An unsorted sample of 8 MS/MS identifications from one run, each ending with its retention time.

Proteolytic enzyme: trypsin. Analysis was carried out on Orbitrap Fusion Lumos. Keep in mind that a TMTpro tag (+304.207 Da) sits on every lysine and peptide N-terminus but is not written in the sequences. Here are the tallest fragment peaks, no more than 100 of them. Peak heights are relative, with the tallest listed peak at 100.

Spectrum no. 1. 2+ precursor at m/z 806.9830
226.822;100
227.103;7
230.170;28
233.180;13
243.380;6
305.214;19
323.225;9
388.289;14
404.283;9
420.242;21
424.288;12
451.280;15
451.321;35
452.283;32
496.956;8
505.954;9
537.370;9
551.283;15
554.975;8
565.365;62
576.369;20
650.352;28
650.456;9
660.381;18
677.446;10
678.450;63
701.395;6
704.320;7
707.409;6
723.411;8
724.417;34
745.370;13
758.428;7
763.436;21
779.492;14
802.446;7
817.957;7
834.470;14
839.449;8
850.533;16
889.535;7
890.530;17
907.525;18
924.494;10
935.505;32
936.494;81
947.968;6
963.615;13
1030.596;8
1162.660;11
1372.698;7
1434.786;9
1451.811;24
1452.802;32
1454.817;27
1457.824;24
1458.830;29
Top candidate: DMVLATLNK
How sure: almost certain
Peak annotations: 451.321 y_1, 565.365 y_2, 678.450 y_3, 779.492 y_4, 850.533 y_5, 963.615 y_6, 420.242 b_1, 551.283 b_2, 650.352 b_3, 763.436 b_4, 834.470 b_5, 1162.660 b_8, 1030.596 b_7-H2O, 305.214 tag ion
Looks chimeric with: FLLPDGSEK (2+), giving 724.417 y_4, 839.449 y_5, 890.530 b_5, 936.494 y_6
RT: 74.9 min

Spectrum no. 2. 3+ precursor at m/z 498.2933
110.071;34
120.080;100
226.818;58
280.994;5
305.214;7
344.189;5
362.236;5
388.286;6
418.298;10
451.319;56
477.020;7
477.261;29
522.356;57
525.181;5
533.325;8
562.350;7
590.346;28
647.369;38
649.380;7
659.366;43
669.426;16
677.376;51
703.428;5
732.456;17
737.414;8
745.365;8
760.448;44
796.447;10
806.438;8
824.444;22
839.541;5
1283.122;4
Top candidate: GDLSFFAK
How sure: almost certain
Peak annotations: 451.319 y_1, 522.356 y_2, 669.426 y_3, 362.236 b_1, 477.261 b_2, 590.346 b_3, 677.376 b_4, 824.444 b_5, 659.366 b_4-H2O, 806.438 b_5-H2O, 562.350 a_3, 649.380 a_4, 796.447 a_5, 120.080 imm(F), 305.214 tag ion
RT: 78.0 min

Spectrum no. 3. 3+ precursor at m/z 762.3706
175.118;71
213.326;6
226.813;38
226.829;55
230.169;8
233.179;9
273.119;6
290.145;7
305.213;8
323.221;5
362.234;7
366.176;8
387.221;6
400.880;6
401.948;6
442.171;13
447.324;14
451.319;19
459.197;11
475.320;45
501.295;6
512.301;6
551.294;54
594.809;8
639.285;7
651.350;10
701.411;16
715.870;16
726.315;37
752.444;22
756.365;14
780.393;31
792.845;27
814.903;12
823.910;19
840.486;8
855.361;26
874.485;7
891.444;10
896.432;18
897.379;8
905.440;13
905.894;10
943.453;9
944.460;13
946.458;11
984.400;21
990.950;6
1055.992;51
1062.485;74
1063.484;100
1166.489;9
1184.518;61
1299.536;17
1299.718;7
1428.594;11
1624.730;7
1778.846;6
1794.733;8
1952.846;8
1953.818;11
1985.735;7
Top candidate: GLPEREDSLEESYWDR
How sure: almost certain
Peak annotations: 175.118 y_1, 290.145 y_2, 639.285 y_4, 726.315 y_5, 855.361 y_6, 984.400 y_7, 1184.518 y_9, 1299.536 y_10, 1428.594 y_11, 792.845 y_12 2+, 905.894 y_14 2+, 362.234 b_1, 475.320 b_2, 701.411 b_4, 551.294 b_7 2+, 594.809 b_8 2+, 651.350 b_9 2+, 715.870 b_10 2+, 780.393 b_11 2+, 823.910 b_12 2+, 905.440 b_13 2+, 1055.992 b_15 2+, 273.119 y_2-NH3, 459.197 y_3-NH3, 897.379 y_14-NH3 2+, 840.486 b_5-NH3, 814.903 b_12-H2O 2+, 896.432 b_13-H2O 2+, 447.324 a_2, 756.365 p-H2O 3+, 305.213 tag ion
RT: 62.0 min

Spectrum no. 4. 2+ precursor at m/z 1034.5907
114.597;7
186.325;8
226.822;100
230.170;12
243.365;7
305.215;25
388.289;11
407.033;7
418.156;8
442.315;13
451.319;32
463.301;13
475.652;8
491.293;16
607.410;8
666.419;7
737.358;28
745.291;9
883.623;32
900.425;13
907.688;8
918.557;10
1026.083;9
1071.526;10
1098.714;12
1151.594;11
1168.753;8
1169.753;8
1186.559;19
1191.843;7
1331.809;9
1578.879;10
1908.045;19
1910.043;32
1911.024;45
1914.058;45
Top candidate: WMDYAVDKK
How sure: almost certain
Peak annotations: 451.319 y_1, 883.623 y_2, 1168.753 y_5, 1331.809 y_6, 666.419 y_6 2+, 491.293 b_1, 737.358 b_3, 900.425 b_4, 463.301 a_1, 1026.083 p-NH3 2+, 305.215 tag ion, 1169.753 y_5 iso1
RT: 71.0 min

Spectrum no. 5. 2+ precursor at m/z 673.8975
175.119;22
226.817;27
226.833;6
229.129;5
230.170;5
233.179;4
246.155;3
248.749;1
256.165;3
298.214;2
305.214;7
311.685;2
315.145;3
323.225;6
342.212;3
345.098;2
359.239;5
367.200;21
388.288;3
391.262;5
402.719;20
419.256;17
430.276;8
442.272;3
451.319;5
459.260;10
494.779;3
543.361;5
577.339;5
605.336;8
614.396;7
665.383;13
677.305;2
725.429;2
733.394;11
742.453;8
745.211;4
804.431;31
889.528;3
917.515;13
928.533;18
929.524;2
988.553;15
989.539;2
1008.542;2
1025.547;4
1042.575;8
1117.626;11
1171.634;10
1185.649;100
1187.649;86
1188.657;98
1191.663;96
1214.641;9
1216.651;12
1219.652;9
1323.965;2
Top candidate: NWQALALAR
How sure: almost certain
Peak annotations: 175.119 y_1, 246.155 y_2, 359.239 y_3, 430.276 y_4, 543.361 y_5, 614.396 y_6, 742.453 y_7, 928.533 y_8, 419.256 b_1, 605.336 b_2, 733.394 b_3, 804.431 b_4, 917.515 b_5, 988.553 b_6, 229.129 y_2-NH3, 342.212 y_3-NH3, 725.429 y_7-NH3, 391.262 a_1, 577.339 a_2, 665.383 p-NH3 2+, 256.165 int ALA, 298.214 int LAL, 305.214 tag ion
RT: 71.0 min

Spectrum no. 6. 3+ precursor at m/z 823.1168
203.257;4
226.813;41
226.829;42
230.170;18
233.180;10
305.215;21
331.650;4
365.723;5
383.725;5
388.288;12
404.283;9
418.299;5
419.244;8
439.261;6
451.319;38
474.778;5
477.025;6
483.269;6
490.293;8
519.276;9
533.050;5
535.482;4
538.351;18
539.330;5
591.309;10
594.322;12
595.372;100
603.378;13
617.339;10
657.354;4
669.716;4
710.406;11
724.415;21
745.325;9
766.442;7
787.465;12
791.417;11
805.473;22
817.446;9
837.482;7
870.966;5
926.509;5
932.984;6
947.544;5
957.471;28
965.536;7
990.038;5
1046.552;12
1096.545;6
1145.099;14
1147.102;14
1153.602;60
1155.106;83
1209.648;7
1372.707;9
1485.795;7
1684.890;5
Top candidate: ANLYAQLYIRPNEQNLSR
How sure: almost certain
Peak annotations: 617.339 y_5, 957.471 y_8, 932.984 y_15 2+, 1046.552 y_17 2+, 490.293 b_2, 603.378 b_3, 766.442 b_4, 837.482 b_5, 965.536 b_6, 990.038 b_14 2+, 1147.102 b_17 2+, 1096.545 y_9-NH3, 1209.648 y_10-NH3, 1372.707 y_11-NH3, 1485.795 y_12-NH3, 1684.890 y_14-NH3, 817.446 p-NH3 3+, 305.215 tag ion
RT: 69.3 min

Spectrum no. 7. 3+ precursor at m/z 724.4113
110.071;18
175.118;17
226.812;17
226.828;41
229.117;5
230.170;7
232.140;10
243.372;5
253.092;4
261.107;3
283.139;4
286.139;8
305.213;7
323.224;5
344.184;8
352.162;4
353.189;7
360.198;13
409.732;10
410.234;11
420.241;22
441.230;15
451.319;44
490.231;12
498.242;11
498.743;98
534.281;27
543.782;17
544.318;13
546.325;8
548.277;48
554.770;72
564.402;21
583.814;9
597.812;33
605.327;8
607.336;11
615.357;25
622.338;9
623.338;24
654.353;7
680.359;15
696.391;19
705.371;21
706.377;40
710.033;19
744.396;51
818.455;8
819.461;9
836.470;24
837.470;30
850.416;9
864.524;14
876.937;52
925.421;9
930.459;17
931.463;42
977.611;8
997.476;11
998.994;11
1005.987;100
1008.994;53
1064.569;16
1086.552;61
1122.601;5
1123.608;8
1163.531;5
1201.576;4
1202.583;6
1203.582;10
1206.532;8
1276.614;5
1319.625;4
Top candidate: TSNHHDVVLNWLK
How sure: almost certain
Peak annotations: 451.319 y_1, 564.402 y_2, 864.524 y_4, 977.611 y_5, 607.336 b_3, 744.396 b_4, 441.230 b_5 2+, 498.743 b_6 2+, 548.277 b_7 2+, 597.812 b_8 2+, 654.353 b_9 2+, 490.231 b_6-NH3 2+, 352.162 int HDV, 110.071 imm(H), 305.213 tag ion
RT: 68.3 min

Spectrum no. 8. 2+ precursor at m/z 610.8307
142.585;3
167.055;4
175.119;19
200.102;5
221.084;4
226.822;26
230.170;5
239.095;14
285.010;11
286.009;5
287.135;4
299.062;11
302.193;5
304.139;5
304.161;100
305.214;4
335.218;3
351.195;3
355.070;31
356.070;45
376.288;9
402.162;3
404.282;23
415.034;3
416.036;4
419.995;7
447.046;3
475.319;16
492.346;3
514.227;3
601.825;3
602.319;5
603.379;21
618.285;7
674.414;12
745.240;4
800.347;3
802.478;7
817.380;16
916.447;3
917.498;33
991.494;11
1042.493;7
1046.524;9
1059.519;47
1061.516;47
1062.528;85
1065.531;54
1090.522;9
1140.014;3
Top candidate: VAQAQDER
How sure: almost certain
Peak annotations: 175.119 y_1, 304.161 y_2, 618.285 y_5, 817.380 y_7, 404.282 b_1, 475.319 b_2, 603.379 b_3, 674.414 b_4, 802.478 b_5, 917.498 b_6, 287.135 y_2-NH3, 402.162 y_3-NH3, 800.347 y_7-NH3, 376.288 a_1, 601.825 p-H2O 2+, 602.319 p-NH3 2+, 305.214 tag ion
RT: 28.9 min